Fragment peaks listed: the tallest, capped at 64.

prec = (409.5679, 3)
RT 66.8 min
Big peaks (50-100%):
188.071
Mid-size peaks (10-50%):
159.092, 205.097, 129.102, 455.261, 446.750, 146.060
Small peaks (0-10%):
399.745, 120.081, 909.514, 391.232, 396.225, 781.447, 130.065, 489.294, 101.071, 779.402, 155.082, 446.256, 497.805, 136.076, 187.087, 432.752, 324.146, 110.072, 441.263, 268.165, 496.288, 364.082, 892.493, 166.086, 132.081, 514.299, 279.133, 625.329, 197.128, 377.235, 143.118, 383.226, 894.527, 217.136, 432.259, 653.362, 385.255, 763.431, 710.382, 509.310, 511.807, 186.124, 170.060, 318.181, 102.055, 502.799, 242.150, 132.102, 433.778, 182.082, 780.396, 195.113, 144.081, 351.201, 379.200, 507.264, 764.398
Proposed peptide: KAGKEPGLQIW 0.99
Mods: none; Theoretical neutral mass: 1225.6819 Da; Mass error: -0.0 ppm; Share of listed intensity explained: 38%; Backbone bonds with an ion: 5 of 10; Observed mass: 1225.682 Da
Peak assignments: 101.071 = Imm-Q; 102.055 = Imm-E; 120.081 = b(3)-H2O++; 159.092 = Imm-W; 187.087 = y(1)-H2O+; 205.097 = y(1)+; 268.165 = int. PGL; 318.181 = y(2)+; 385.255 = b(4)+; 391.232 = b(8)++; 396.225 = int. PGLQ; 446.256 = b(9)-H2O++; 446.750 = b(9)-NH3++; 455.261 = b(9)++; 496.288 = b(5)-H2O+; 502.799 = b(10)-H2O++; 509.310 = int. PGLQI; 511.807 = b(10)++; 514.299 = b(5)+; 892.493 = b(9)-NH3+; 909.514 = b(9)+

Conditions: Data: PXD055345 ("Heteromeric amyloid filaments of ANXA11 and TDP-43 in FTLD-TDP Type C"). The analysed material came from Homo sapiens. Protease used: chymotrypsin. Instrument used: Q Exactive Plus. Fragmentation used: HCD.